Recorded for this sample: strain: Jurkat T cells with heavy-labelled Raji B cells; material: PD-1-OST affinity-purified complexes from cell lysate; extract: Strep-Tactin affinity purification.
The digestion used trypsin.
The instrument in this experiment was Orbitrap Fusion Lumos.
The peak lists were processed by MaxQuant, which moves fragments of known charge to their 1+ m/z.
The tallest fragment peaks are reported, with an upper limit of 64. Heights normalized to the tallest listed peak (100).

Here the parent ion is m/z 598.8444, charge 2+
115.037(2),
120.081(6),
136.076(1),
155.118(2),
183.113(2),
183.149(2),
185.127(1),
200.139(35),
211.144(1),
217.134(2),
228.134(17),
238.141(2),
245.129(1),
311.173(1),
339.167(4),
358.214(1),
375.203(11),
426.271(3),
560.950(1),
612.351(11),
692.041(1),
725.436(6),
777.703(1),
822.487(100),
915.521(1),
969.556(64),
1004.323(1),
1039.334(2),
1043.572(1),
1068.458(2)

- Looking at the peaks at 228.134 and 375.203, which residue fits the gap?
  Gap 147.069: phenylalanine (F), residue mass 147.068.

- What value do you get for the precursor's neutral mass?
  Mass (neutral) 1195.674 Da, computed as (m/z − 1.00728) × 2.

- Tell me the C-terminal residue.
  Arginine, i.e. R.

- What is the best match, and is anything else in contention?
  NIFPIWALGR[Label:13C(6)15N(4)]
Confidence in the match: near certain

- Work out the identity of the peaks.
  120.081 is F immonium, 183.149 is int. PI-CO, 185.127 is y1, 200.139 is a2, 211.144 is int. PI, 217.134 is int. FP-CO, 228.134 is b2, 245.129 is int. FP, 358.214 is int. IFP, 375.203 is b3, 426.271 is y4, 612.351 is y5, 725.436 is y6, 822.487 is y7, 969.556 is y8

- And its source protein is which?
  Lanosterol synthase (LSS, P48449), residues 709 to 718.